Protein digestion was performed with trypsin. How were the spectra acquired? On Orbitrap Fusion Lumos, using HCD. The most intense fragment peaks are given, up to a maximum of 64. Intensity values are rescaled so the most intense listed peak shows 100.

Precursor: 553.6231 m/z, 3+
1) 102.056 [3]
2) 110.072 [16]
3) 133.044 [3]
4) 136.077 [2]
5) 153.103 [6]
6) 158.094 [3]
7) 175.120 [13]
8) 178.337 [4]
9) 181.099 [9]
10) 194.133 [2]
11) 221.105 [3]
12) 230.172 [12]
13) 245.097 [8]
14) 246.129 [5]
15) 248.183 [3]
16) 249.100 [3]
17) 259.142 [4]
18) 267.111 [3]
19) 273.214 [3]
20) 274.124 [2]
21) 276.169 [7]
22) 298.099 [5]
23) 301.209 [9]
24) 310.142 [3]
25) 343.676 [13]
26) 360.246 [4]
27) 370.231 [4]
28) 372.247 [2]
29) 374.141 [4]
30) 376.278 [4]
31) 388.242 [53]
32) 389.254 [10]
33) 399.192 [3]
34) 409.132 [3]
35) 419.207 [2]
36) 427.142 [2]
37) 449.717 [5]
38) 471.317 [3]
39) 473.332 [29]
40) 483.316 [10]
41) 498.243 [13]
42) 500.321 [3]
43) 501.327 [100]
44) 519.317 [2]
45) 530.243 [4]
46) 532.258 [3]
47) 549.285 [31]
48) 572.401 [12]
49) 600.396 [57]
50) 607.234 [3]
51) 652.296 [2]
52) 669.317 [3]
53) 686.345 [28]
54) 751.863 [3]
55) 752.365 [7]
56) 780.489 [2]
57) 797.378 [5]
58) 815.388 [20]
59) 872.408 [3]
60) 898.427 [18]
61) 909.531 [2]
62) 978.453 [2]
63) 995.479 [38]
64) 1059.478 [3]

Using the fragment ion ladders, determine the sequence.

For the precursor at m/z 553.6231 in charge state 3+, the neutral mass is 1657.847 Da.

We read the y series from the C-terminus, starting from water plus a proton (19.018):
y1 175.120: +156.102 = R
y2 276.169: +101.049 = T
y3 389.254: +113.085 = L/I
y4 549.285: +160.031 = C(+57.02)
y5 686.345: +137.060 = H
y6 815.388: +129.043 = E
y8 1059.478: +244.090 = a gap (could be M(+15.99) + P, in either order)
Interval from the last y ion to the full peptide (MH+): 599.38 = residues not identified by this step

b series from the N-terminal end, starting value H+ (1.007):
b1 301.209: +300.202 = A with the terminal +229.16
b2 388.242: +87.033 = S
b3 501.327: +113.085 = L/I
b4 600.396: +99.069 = V

Together the steps give [+229.1629]-ASLV<244.090>EHC[+57.0215]LTR, with each open stretch written as its mass. L = Leu or Ile.

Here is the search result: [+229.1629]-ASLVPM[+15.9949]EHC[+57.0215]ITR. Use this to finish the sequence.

244.090 Da is PM[+15.9949], whose residues add up to 244.088.
Whole peptide: calculated 1657.848 Da, measured 1657.847.

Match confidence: very high
Assignments:
y(1): 175.120
y(2): 276.169
y(3): 389.254
y(4): 549.285
y(5): 686.345
y(5)(2+): 343.676
y(6): 815.388
y(8): 1059.478
y(8)(2+): 530.243
b(1): 301.209
b(2): 388.242
b(3): 501.327
b(4): 600.396
y(1)-NH3: 158.094
y(2)-NH3: 259.142
y(4)-NH3: 532.258
y(5)-NH3: 669.317
y(6)-H2O: 797.378
y(6)-H2O(2+): 399.192
y(7)-CH4SO: 898.427
y(8)-CH4SO: 995.479
y(8)-CH4SO(2+): 498.243
b(2)-H2O: 370.231
b(3)-H2O: 483.316
b(6)-CH4SO: 780.489
b(7)-CH4SO: 909.531
a(1): 273.214
a(2): 360.246
a(3): 473.332
a(4): 572.401
int. PM[+15.9949]: 245.097
int. C[+57.0215]I-CO: 246.129
int. EH-H2O: 249.100
int. EH: 267.111
int. C[+57.0215]I: 274.124
int. HC[+57.0215]: 298.099
int. PM[+15.9949]E: 374.141
int. EHC[+57.0215]-H2O: 409.132
int. EHC[+57.0215]: 427.142
immonium E: 102.056
immonium H: 110.072
immonium C(cam): 133.044
cleaved tag: 230.172